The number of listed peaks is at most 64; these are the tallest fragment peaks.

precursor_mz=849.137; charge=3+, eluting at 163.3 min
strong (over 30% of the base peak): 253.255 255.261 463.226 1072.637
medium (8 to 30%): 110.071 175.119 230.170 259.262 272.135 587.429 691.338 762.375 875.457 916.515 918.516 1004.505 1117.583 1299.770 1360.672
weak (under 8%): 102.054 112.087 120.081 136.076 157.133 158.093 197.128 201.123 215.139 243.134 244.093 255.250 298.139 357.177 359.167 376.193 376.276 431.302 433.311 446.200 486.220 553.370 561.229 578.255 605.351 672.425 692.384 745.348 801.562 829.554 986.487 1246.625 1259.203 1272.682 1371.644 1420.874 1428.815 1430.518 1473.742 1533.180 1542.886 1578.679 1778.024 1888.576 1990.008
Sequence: (tmt)-K(tmt)LEQDINELEIALDSSNR
How sure: almost certain
Modified residues: a TMT 6/10/11-plex tag on the N-terminus and a TMT 6/10/11-plex tag on K1
Calculated monoisotopic mass: 2544.3801 Da
Matched intensity: 55%
Bonds covered: 14 of 17
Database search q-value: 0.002
Stretches of unproven order: L2-E3, Q4-D5, S16-N17
Peak annotations: 175.119 (y(1)), 376.193 (y(3)), 463.226 (y(4)), 578.255 (y(5)), 691.338 (y(6)), 762.375 (y(7)), 875.457 (y(8)), 1004.505 (y(9)), 1117.583 (y(10)), 1246.625 (y(11)), 1360.672 (y(12)), 1473.742 (y(13)), 587.429 (b(1)), 829.554 (b(3)), 1072.637 (b(5)), 1299.770 (b(7)), 1428.815 (b(8)), 158.093 (y(1)-17), 272.135 (y(2)-17), 359.167 (y(3)-17), 446.200 (y(4)-17), 561.229 (y(5)-17), 745.348 (y(7)-17), 986.487 (y(9)-18), 801.562 (a(3)), 215.139 (int LE-28), 243.134 (int LE), 244.093 (int QD), 357.177 (int QDI), 486.220 (int LEQD), 102.054 (imm E), 112.087 (imm R-17), 230.170 (intact tag)

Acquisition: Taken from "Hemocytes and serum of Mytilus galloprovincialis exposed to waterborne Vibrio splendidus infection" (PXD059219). The sample analysed here came from Mytilus galloprovincialis. The protease used was trypsin. The data come from LTQ Orbitrap Elite.